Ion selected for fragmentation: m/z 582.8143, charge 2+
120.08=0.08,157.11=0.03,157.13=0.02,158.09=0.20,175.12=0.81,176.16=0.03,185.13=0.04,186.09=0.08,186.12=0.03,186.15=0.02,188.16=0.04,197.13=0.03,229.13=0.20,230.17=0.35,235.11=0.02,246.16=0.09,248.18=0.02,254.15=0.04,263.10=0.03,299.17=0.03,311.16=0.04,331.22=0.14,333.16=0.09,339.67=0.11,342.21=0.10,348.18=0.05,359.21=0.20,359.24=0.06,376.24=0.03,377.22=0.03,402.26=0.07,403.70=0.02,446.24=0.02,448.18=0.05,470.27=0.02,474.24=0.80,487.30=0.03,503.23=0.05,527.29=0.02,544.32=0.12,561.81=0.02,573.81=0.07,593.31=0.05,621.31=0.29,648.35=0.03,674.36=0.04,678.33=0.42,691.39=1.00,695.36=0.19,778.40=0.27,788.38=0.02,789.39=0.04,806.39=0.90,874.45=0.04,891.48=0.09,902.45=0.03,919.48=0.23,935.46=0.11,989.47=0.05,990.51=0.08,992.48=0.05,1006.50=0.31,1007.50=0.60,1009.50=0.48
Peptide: (tmt)-EDFGQLAR
Estimated probability: 99%
Theoretical neutral mass: 1163.6138 Da; Cleavages seen: 7 of 7
Assignments: {"175.12": "y1", "246.16": "y2", "359.24": "y3", "487.30": "y4", "544.32": "y5", "691.39": "y6", "359.21": "b1", "474.24": "b2", "621.31": "b3", "678.33": "b4", "806.39": "b5", "919.48": "b6", "990.51": "b7", "157.11": "y1-H2O", "158.09": "y1-NH3", "229.13": "y2-NH3", "342.21": "y3-NH3", "470.27": "y4-NH3", "527.29": "y5-NH3", "674.36": "y6-NH3", "789.39": "y7-NH3", "788.38": "b5-H2O", "902.45": "b6-NH3", "331.22": "a1", "446.24": "a2", "593.31": "a3", "778.40": "a5", "891.48": "a6", "573.81": "p-H2O^2", "157.13": "internal-LA-CO", "185.13": "internal-LA", "186.09": "internal-GQ", "235.11": "internal-DF-CO", "263.10": "internal-DF", "299.17": "internal-GQL", "333.16": "internal-FGQ", "448.18": "internal-DFGQ", "120.08": "imm. F", "230.17": "whole tag"}

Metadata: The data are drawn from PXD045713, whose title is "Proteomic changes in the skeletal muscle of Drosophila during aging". The biological material was derived from Drosophila melanogaster. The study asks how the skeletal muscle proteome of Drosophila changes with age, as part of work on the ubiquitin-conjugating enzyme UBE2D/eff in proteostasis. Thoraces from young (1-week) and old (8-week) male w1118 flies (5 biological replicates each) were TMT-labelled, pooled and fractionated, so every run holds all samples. Experimental condition: run type: fraction series; strain: w1118; material: thorax (skeletal muscle), male; mixed conditions: age 1 week and 8 weeks; fraction: 7. The protease here was trypsin. Acquired on Orbitrap Fusion with HCD.